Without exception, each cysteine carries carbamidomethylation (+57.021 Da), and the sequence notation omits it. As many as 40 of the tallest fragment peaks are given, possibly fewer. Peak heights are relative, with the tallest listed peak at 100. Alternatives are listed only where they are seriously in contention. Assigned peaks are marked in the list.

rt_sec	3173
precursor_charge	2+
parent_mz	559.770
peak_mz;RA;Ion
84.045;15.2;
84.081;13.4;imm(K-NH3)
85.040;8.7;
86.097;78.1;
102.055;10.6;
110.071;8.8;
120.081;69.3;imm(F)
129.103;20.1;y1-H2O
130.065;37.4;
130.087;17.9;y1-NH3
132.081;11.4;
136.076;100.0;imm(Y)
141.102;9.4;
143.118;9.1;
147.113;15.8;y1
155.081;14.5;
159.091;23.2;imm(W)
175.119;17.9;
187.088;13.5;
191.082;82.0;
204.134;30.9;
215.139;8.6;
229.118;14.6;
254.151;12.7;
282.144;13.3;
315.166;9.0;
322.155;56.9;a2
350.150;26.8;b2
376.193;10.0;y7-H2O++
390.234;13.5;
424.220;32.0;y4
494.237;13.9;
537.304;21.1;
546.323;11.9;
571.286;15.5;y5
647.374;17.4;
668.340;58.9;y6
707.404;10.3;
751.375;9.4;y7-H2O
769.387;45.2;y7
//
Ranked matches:
  YWTPFGGYK | 99%
Calculated mass: 1117.5233 Da
Explained intensity: 51%
Backbone bonds with an ion: 5 of 8
Source protein: Aldehyde dehydrogenase family protein (OGH68_06725, A0ABY6I5C3)
Precursor neutral mass: 1117.525 Da

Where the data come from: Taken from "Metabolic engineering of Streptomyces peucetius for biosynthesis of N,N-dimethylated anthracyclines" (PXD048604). Taxonomy: Streptomyces peucetius subsp. caesius. Digestion was done with trypsin. Instrument: Q Exactive HF, HCD.